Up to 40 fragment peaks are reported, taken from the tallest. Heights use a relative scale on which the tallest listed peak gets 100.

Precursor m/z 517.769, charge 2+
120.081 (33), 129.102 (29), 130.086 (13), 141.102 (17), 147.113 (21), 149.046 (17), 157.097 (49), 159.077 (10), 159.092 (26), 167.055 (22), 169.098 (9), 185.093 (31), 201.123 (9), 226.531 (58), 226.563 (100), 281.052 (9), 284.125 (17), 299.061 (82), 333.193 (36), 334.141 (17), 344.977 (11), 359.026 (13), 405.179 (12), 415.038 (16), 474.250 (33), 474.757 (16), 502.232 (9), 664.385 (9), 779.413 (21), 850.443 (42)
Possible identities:
  SPADFALWK: 99%
Mods: none
Chemical formula: C50H71N11O13
Calculated mass: 1033.5233 Da
Bond coverage: 6 of 8
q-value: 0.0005
Source protein: cysteine--tRNA ligase (FOMPIDRAFT_1113207, S8FU15)
Order not fixed by the main ion series: F5-L7
Annotation:
m/z 120.081: imm F
m/z 129.102: y1-H2O
m/z 130.086: y1-NH3
m/z 141.102: internal PA-CO
m/z 147.113: y1
m/z 157.097: a2
m/z 159.092: imm W
m/z 169.098: internal PA
m/z 185.093: b2
m/z 284.125: internal PAD
m/z 333.193: y2
m/z 334.141: internal ADF
m/z 405.179: internal ADFA
m/z 474.250: y8++
m/z 502.232: internal PADFA
m/z 664.385: y5
m/z 779.413: y6
m/z 850.443: y7

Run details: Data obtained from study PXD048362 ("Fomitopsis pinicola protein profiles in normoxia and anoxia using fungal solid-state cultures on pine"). Taxon: Fomitopsis pinicola. Digestion of the proteins employed trypsin. The peptides were measured on Orbitrap Exploris 480.